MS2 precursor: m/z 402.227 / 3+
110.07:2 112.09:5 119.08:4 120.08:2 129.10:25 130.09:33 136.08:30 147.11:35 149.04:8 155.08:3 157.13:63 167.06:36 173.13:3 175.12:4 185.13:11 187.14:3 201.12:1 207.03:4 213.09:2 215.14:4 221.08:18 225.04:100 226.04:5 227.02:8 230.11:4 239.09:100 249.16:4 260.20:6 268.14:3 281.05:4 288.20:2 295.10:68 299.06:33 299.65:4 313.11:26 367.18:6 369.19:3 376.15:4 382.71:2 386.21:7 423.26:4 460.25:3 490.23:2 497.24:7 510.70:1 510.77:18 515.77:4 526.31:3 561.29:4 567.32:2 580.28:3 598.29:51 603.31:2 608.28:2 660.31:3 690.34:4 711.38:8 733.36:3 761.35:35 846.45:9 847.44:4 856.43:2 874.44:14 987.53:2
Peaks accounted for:
* 112.09 = Imm-R-NH3
* 129.10 = y1-H2O
* 130.09 = y1-NH3
* 136.08 = Imm-Y
* 147.11 = y1
* 157.13 = a2
* 185.13 = b2
* 260.20 = y2
* 369.19 = int(RPD)
* 376.15 = int(PDY)
* 382.71 = b7-H2O^2+
* 386.21 = int(TQR)
* 423.26 = y3
* 460.25 = y7^2+
* 497.24 = int(QRPD)
* 510.77 = y8^2+
* 567.32 = y9^2+
Rank 1: ALTQRPDYIK
Assignment confidence: 99%
Could also be: n/a
Modified residues: none
Formula: C54H89N15O16
Source protein: Anaphase-promoting complex subunit 7 (ANAPC7, Q9UJX3)
Protein positions: 434-443
Species: Homo sapiens

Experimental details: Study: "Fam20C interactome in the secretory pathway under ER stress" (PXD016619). Organism of origin: Homo sapiens. Experimental condition: strain: HepG2; material: cells; genotype: FLAG-tagged Fam20C overexpression; extract: anti-FLAG immunoprecipitation, in-gel digest. Cleaved with trypsin. Instrument used: Q Exactive. Fragmentation used: HCD.